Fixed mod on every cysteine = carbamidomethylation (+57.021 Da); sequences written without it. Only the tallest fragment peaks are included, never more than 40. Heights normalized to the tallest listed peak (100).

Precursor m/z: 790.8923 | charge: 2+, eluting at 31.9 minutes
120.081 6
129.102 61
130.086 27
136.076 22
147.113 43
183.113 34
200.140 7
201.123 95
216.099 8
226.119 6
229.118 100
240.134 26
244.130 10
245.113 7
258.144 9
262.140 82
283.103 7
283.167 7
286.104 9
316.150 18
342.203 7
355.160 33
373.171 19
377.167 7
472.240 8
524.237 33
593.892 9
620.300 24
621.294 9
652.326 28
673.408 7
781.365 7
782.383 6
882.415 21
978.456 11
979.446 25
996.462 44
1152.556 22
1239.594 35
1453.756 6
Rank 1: IDISGVNTEKFDDK 0.99
PTMs: none | Elemental formula: C68H109N17O26 | Mass error: -1.8 ppm | Share of listed intensity explained: 83% | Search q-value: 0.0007 | Organism: Arabidopsis thaliana
Labelled peaks: 147.113 (y1); 262.140 (y2); 377.167 (y3); 524.237 (y4); 652.326 (y5); 781.365 (y6); 882.415 (y7); 996.462 (y8); 1152.556 (y10); 1239.594 (y11); 620.300 (y11^2); 229.118 (b2); 342.203 (b3); 129.102 (y1-H2O); 130.086 (y1-NH3); 244.130 (y2-H2O); 245.113 (y2-NH3); 978.456 (y8-H2O); 979.446 (y8-NH3); 201.123 (a2); 782.383 (precursor-NH3^2); 216.099 (int NT); 240.134 (int EK-H2O); 258.144 (int EK); 316.150 (int DIS); 373.171 (int DISG); 120.081 (immonium F)

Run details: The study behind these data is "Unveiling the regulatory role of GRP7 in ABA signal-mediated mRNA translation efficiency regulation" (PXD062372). Origin (species): Arabidopsis thaliana. The study examines how abscisic acid signalling regulates mRNA translation efficiency in Arabidopsis through the RNA-binding proteins GRP7 and GRP8. In this proteomics part, FLAG-tagged ribosomal protein eL18 was immunoprecipitated from transgenic seedlings to identify ribosome-associated proteins, with wild-type Col-0 seedlings as the negative control. Conditions of this sample: material: seedlings, 3 days old; strain: Col-0; genotype: pACTIN2::FLAG-eL18y transgenic; extract: anti-FLAG immunoprecipitate; method: in-gel digest, nanoLC-MS/MS Q Exactive. Digested with trypsin. How were the ions fragmented? By HCD.